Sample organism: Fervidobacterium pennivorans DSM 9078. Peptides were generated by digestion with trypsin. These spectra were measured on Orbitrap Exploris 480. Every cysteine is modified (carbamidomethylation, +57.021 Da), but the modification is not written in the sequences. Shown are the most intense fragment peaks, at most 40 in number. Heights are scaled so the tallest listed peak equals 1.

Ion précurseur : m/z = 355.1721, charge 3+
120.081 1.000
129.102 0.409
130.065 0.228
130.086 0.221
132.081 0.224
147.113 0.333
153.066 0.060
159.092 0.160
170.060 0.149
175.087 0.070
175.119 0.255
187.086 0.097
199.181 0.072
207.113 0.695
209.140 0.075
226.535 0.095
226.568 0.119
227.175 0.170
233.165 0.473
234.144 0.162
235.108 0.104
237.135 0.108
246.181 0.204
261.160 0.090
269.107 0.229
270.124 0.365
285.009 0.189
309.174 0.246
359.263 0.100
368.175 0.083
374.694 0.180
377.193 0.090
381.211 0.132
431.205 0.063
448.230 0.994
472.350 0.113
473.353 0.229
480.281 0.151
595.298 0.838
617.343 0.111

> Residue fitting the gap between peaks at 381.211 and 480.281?
The peaks are 99.070 apart, matching valine (V) with residue mass 99.068.

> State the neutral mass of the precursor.
1062.494 Da, from (m/z − 1.00728) × 3.

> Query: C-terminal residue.
Lysine [K].

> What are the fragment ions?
{"y1 +K": 147.113, "y2 +S": 234.144, "y3 +F": 381.211, "y4 +V": 480.281, "y5 +H": 617.343, "y5++": 309.174, "y6++ +M": 374.694, "y1-H2O": 129.102, "y1-NH3": 130.086, "int(MHV)": 368.175, "imm. F": 120.081, "imm. W": 159.092}

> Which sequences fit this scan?
EWMHVFSK
P(correct): 98%
Alternative assignments: none

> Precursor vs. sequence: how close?
That is an error of -1.1 ppm, since the calculated m/z is 355.1725.